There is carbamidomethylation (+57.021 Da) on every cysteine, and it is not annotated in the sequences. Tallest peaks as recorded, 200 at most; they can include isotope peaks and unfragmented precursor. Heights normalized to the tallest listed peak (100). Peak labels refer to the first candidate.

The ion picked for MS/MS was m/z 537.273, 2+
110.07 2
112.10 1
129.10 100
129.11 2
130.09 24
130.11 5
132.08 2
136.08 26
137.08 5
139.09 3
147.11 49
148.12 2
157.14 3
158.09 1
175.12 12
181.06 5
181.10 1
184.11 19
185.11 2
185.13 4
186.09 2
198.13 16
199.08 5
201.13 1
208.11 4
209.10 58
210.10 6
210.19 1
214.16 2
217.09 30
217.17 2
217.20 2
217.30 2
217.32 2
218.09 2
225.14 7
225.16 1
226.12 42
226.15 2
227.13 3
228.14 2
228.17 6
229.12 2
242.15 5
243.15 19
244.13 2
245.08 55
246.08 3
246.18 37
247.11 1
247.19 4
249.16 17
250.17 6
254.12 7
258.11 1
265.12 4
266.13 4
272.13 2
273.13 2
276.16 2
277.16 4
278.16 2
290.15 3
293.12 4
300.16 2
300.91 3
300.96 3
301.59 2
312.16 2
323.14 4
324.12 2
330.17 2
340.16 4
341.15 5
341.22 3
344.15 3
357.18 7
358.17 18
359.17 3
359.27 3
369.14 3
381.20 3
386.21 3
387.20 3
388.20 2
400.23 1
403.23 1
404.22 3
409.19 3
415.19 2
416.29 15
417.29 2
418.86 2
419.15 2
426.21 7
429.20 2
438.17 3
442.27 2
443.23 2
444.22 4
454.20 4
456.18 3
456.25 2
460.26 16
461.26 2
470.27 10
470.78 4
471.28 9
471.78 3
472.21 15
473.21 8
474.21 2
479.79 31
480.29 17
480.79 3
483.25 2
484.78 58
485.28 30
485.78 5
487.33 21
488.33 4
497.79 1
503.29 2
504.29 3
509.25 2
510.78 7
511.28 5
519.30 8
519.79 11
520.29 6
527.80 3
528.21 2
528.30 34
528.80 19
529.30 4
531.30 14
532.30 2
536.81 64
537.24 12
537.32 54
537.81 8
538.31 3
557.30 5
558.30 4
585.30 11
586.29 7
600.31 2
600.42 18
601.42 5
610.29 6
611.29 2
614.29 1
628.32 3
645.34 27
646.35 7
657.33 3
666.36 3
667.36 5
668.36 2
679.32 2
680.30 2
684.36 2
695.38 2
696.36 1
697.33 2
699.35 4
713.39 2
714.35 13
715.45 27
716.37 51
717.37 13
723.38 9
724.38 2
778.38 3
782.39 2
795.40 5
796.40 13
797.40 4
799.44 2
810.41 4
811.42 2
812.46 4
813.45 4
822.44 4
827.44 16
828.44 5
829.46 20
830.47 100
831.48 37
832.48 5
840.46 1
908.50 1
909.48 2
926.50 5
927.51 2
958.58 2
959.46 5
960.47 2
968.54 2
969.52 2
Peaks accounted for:
ion	m/z
y1+ +R	175.12
y2+ +D	290.15
y3+ +L	403.23
y4+ +G	460.26
y5+ +A	531.30
y6+ +N	645.34
y8+ +IA	829.46
b2+ +DE	245.08
b4+ +IA	429.20
b6+ +NA	614.29
y1-NH3+	158.09
y2-NH3+	273.13
y3-NH3+	386.21
y4-NH3+	443.23
y6-NH3+	628.32
y7-NH3+	699.35
a2+	217.09
a3+	330.17
b2+ iso1	246.08
y4+ iso1	461.26
y5+ iso1	532.30
y6+ iso1	646.35
Leading candidate: DEIANAGLDR - firm
Mods: none
Calculated monoisotopic mass: 1072.5149 Da
Intensity explained: 12%
Cleavages seen: 7 of 9
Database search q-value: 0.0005
Organism: Carnobacterium divergens
Likely interfering peptide: NKDDIAGIVK/2 at m/z 536.81, with y1+ 147.11, b2+ 243.15, y2+ 246.18, y3+ 359.27, y4+ 416.29, b4+ 473.21, y5+ 487.33, b5+ 586.29, y6+ 600.42, b6+ 657.33, b7+ 714.35, b8+ 827.44, y8+ 830.47, b9+ 926.50

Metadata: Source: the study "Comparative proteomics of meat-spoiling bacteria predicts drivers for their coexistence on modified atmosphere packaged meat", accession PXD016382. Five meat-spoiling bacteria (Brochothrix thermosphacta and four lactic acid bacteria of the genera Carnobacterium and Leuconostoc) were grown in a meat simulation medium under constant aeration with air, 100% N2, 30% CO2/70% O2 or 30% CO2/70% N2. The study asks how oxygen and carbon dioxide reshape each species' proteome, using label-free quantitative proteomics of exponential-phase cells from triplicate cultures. Conditions of this sample: material: bacterial cells; medium: meat simulation medium; time: exponential growth phase. Enzymatic digestion was performed using trypsin. These are HCD spectra acquired on Q Exactive HF-X.